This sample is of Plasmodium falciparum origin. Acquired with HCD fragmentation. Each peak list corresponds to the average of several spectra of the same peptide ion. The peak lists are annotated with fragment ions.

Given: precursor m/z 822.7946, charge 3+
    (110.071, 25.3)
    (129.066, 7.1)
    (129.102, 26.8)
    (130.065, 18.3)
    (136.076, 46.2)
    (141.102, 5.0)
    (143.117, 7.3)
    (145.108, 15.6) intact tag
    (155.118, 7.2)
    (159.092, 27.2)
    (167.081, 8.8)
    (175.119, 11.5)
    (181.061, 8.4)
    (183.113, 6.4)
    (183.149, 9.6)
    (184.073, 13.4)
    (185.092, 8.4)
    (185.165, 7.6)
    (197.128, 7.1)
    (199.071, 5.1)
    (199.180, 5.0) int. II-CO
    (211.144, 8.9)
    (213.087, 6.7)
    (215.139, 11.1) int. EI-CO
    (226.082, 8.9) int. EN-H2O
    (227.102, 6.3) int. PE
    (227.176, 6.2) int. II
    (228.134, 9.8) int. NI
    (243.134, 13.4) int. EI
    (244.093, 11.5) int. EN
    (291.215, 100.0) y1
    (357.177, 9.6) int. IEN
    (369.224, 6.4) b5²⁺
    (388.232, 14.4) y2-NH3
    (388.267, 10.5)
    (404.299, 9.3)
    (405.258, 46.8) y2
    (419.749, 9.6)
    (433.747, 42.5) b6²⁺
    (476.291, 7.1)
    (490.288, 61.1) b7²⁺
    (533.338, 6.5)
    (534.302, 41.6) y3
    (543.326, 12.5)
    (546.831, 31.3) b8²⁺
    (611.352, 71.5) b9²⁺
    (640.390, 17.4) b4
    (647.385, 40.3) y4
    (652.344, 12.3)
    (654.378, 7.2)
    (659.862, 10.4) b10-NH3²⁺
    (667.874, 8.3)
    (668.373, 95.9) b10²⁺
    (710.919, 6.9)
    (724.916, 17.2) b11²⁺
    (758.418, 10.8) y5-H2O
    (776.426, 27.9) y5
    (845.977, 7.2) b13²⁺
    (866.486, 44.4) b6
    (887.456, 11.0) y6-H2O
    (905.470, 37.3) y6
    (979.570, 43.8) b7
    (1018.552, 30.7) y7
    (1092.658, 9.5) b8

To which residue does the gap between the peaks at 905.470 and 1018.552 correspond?
The residue matching the gap of 113.082 is leucine or isoleucine (L/I), residue mass 113.084.

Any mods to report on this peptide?
Yes, an iTRAQ 4-plex tag on the N-terminus and an iTRAQ 4-plex tag on K18.

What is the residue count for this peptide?
Peptide length = 18 residues.

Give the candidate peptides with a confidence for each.
- (+144.10)-LRPEPEIIENILEELENK(+144.10), confident, 99%